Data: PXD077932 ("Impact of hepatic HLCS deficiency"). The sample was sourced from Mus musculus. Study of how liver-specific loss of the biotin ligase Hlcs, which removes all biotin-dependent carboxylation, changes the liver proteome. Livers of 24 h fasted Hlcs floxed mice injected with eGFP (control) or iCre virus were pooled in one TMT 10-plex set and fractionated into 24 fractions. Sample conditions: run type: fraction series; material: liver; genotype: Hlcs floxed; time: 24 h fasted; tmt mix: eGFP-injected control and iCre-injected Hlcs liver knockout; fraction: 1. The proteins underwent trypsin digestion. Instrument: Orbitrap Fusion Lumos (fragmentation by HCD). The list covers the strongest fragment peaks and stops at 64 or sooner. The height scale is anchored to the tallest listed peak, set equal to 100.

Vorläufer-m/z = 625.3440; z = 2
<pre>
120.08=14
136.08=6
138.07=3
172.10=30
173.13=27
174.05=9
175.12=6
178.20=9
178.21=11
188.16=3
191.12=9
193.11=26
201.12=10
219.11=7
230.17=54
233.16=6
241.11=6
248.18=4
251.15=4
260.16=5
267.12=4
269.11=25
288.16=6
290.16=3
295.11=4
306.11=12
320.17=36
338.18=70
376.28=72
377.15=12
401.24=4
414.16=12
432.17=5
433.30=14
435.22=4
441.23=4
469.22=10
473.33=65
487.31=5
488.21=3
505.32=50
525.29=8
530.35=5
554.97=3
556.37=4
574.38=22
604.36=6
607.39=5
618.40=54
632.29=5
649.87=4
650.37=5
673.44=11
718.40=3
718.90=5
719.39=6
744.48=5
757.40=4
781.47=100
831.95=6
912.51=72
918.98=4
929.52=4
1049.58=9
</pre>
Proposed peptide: SLHMYLEK(+229.16)
Estimated probability: 99%
Also possible: n/a
Mass error: -0.4 ppm | From protein: Enoyl-CoA delta isomerase 1, mitochondrial (Eci1, P42125) | Measured neutral mass: 1248.673 Da | Order not fixed by the main ion series: S1-L2
Fragment assignments: y_4 at 781.47, y_5 at 912.51, y_1 at 376.28, b_3 at 338.18, tag ion at 230.17, y_3 at 618.40, y_2 at 505.32, b_3-18 at 320.17, a_2 at 173.13, HM internal at 269.11, b_2 at 201.12, b_4 at 469.22, y_6^2 at 525.29, imm Y at 136.08, HM-28 internal at 241.11, y_2-18 at 487.31, HMY internal at 432.17, b_5 at 632.29, LH internal at 251.15, a_4 at 441.23, MY-28 internal at 267.12, MY internal at 295.11